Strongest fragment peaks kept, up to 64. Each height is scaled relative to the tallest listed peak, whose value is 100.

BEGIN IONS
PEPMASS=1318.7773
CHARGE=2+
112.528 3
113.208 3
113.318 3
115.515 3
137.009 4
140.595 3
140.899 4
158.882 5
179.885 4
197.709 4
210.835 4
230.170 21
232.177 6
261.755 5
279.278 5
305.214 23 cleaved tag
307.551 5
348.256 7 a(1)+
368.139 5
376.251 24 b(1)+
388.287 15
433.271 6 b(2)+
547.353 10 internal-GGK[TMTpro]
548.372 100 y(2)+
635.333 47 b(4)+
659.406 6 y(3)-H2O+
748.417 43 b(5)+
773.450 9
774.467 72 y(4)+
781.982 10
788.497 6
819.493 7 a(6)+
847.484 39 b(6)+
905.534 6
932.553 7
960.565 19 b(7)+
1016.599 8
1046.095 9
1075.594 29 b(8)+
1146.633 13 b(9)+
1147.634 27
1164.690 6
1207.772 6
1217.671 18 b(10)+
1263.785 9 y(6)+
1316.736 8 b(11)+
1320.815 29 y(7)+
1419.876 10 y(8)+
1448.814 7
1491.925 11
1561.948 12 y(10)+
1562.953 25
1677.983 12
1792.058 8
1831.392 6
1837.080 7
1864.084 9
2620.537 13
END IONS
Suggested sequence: [TMTpro]-AGSDLVLDAAVGGK[TMTpro]PEPK[TMTpro], probability 0.99
Modifications: a TMTpro tag on the N-terminus, a TMTpro tag on K14 and a TMTpro tag on K18
Monoisotopic mass: 2635.5367 Da
Precursor error: +1.3 ppm
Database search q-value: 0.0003
Protein match: Titin (Ttn, A2ASS6)
Position in protein: 30850-30867
Precursor neutral mass: 2635.540 Da
Residues whose order the peaks leave open: S3-D4, G13-K14, P15-E16, P17-K18

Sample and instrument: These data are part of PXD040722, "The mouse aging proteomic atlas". Sample source (organism): Mus musculus. Sample details: strain: C57BL/6J; genotype: wild type; mixed in run: ages 6, 15, 24 and 30 months. The peptides come from proteins digested with trypsin. The instrument was Orbitrap Fusion Lumos.